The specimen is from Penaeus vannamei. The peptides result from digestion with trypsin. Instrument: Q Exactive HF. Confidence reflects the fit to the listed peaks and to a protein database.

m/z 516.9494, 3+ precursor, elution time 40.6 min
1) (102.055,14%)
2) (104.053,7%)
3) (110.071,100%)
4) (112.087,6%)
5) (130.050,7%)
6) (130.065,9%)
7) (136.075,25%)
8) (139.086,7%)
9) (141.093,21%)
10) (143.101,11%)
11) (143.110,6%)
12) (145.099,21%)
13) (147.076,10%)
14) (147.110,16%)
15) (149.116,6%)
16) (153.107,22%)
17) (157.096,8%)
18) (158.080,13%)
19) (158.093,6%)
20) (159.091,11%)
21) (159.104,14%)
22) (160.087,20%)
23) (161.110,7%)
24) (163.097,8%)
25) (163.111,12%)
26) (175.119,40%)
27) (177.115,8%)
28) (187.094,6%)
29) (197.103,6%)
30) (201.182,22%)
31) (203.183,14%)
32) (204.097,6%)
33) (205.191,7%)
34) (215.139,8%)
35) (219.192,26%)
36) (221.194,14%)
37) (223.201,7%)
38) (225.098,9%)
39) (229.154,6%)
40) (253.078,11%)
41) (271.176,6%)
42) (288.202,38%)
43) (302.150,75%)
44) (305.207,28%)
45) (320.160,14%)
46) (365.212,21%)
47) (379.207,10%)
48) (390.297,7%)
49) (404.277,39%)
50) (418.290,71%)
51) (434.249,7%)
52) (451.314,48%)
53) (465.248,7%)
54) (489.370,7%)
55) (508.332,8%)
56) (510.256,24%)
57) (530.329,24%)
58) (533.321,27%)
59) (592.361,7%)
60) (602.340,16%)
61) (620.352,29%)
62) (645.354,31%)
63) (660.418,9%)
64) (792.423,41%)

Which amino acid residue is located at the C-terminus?
Arginine (R)

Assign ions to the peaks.
175.119 = y1, 288.202 = y2, 530.329 = y4, 645.354 = y5, 792.423 = y6, 465.248 = y7(2+), 404.277 = b1, 533.321 = b2, 620.352 = b3, 379.207 = b4(2+), 510.256 = b6(2+), 158.093 = y1-NH3, 271.176 = y2-NH3, 602.340 = b3-H2O, 592.361 = a3, 102.055 = imm. E, 110.071 = imm. H, 112.087 = imm. R-NH3

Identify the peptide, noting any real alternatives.
[iTRAQ8plex]-VESHFDLELR, 99%

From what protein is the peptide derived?
Pre-mRNA-processing-splicing factor 8 (C7M84_019364, A0A3R7NNY0), residues 647 to 656.